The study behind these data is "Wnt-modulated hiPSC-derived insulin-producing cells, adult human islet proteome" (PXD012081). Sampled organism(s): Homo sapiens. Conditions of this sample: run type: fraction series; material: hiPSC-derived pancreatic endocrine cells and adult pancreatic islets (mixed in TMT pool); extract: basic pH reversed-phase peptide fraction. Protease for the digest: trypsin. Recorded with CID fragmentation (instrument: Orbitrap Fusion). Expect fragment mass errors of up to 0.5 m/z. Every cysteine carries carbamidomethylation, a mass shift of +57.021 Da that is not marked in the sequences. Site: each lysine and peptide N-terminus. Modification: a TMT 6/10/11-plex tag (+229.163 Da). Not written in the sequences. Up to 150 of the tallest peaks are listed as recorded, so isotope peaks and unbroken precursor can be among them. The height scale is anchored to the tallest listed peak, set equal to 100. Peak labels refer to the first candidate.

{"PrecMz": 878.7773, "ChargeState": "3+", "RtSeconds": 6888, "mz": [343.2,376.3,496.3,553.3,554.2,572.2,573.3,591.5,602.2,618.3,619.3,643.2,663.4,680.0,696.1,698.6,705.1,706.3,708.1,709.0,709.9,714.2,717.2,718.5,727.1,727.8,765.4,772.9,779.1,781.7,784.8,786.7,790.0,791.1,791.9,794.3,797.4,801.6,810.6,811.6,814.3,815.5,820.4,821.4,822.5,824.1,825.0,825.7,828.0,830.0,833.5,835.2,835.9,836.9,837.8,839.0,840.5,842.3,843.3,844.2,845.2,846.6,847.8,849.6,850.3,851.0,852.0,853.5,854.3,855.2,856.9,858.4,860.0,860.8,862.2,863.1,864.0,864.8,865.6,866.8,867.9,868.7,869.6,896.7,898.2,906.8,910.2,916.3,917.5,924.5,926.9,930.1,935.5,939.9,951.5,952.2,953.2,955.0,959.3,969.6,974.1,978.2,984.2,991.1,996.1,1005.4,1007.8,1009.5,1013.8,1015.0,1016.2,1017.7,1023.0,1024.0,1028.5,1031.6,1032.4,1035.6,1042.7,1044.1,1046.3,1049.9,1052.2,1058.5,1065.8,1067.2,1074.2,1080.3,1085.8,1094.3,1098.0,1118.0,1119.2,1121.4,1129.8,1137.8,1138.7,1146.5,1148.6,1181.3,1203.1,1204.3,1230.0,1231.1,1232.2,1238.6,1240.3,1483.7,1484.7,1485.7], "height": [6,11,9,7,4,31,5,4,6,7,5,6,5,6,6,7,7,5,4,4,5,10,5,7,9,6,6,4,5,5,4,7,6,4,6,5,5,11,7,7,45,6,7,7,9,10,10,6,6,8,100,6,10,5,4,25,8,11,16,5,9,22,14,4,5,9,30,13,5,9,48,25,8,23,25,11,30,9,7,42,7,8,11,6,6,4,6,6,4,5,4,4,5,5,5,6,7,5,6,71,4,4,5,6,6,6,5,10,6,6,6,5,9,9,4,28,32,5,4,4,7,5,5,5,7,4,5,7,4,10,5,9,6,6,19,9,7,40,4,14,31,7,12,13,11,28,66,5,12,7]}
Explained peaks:
833.5: b15^2+
969.6: y7
1146.5: y21^2+
1032.4: y18^2+
572.2: b4
1129.8: b21^2+ or b10
376.3: y1
801.6: y13-H2O^2+
714.2: b6
1009.5: b18^2+
822.5: y6
851.0: y14-H2O^2+
1023.0: y18-H2O^2+
1118.0: y20^2+
860.0: y14^2+
618.3: y4
343.2: b1
573.3: b4 13C
Potential peptides:
1. IGGDAATTVNNSTPDFGFGGQK, carrying a sodium ion in place of a proton (+21.982 Da) at an undetermined site - probable, 90%
Species: Homo sapiens
Neutral mass: 2633.310 Da